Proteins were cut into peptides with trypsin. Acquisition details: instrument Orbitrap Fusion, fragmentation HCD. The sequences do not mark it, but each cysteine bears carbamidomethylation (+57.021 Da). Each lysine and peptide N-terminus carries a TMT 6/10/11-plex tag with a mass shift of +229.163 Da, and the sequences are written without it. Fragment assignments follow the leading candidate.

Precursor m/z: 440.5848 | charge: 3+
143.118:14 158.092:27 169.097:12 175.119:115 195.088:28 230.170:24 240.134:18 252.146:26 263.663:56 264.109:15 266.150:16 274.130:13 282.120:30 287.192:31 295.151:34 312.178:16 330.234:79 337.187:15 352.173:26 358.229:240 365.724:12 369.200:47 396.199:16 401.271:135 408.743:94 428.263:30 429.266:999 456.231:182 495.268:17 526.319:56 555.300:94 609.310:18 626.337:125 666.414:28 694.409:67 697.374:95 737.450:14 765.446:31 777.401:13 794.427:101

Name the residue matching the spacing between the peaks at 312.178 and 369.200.
Gap 57.022: glycine (G), residue mass 57.021.

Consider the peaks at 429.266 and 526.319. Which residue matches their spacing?
The peaks are 97.053 apart, matching proline (P) with residue mass 97.053.

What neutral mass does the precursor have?
(m/z − 1.00728) × 3 = 1318.733 Da.

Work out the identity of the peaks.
{"175.12": "y1", "312.18": "y2", "369.20": "y3", "456.23": "y4", "555.30": "y5", "626.34": "y6", "697.37": "y7", "794.43": "y8", "287.19": "b1", "358.23": "b2", "429.27": "b3", "526.32": "b4", "694.41": "b6", "765.45": "b7", "158.09": "y1-NH3", "295.15": "y2-NH3", "352.17": "y3-NH3", "609.31": "y6-NH3", "777.40": "y8-NH3", "330.23": "a2", "401.27": "a3", "666.41": "a6", "737.45": "a7", "169.10": "int AP", "195.09": "int GH", "240.13": "int AAP", "264.11": "int SGH-H2O", "266.15": "int APP", "282.12": "int SGH", "337.19": "int AAPP", "230.17": "whole tag"}

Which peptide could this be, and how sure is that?
1. GAAPPAAVSGHR 99%

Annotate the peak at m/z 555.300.
m/z 555.300 is y5: the last 5 residues (VSGHR), charge 1+.